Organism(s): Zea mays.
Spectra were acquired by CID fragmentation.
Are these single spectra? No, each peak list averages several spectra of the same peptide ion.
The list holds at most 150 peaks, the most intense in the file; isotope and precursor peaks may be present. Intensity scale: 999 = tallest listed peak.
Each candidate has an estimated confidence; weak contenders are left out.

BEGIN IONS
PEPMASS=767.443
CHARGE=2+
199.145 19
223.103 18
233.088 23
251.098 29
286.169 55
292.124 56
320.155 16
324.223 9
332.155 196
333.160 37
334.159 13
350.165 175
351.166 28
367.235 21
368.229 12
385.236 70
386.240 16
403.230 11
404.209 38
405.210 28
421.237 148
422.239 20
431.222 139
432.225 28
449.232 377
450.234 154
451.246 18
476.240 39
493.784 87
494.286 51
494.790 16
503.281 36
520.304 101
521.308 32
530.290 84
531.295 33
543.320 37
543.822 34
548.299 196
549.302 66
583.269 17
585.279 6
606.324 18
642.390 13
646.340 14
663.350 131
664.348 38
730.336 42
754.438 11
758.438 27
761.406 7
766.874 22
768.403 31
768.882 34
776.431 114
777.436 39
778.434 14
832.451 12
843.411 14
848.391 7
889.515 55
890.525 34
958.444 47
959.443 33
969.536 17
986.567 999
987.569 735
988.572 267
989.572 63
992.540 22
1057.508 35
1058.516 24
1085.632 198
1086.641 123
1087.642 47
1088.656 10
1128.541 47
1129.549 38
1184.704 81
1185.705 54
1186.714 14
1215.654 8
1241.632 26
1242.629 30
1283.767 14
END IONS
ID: YSVVVPIIGVQGFR - almost certain, 99%
Elemental formula: C73H116N18O18; Explained intensity: 87%; Order not fixed by the main ion series: Y1-S2, V10-R14
Marked peaks: 606.324 -> y5 | 663.350 -> y6 | 776.431 -> y7 | 889.515 -> y8 | 986.567 -> y9 | 493.784 -> y9++ | 1085.632 -> y10 | 543.320 -> y10++ | 1184.704 -> y11 | 1283.767 -> y12 | 642.390 -> y12++ | 251.098 -> b2 | 350.165 -> b3 | 449.232 -> b4 | 548.299 -> b5 | 758.438 -> b7 | 969.536 -> y9-NH3 | 233.088 -> b2-H2O | 332.155 -> b3-H2O | 431.222 -> b4-H2O | 530.290 -> b5-H2O | 223.103 -> a2 | 421.237 -> a4 | 520.304 -> a5 | 199.145 -> internal VV | 286.169 -> internal SVV | 324.223 -> internal PII | 385.236 -> internal SVVV | 432.225 -> internal VQGF | 333.160 -> b3-H2O 13C | 334.159 -> b3-H2O 13C2 | 351.166 -> b3 13C | 386.240 -> internal SVVV 13C | 422.239 -> a4 13C | 450.234 -> b4 13C | 494.286 -> y9++ 13C | 494.790 -> y9++ 13C2 | 521.308 -> a5 13C | 531.295 -> b5-H2O 13C | 543.822 -> y10++ 13C | 549.302 -> b5 13C | 664.348 -> y6 13C | 777.436 -> y7 13C | 778.434 -> y7 13C2 | 890.525 -> y8 13C | 987.569 -> y9 13C | 988.572 -> y9 13C2 | 989.572 -> y9 13C3 | 1086.641 -> y10 13C | 1087.642 -> y10 13C2 | 1088.656 -> y10 13C3 | 1185.705 -> y11 13C | 1186.714 -> y11 13C2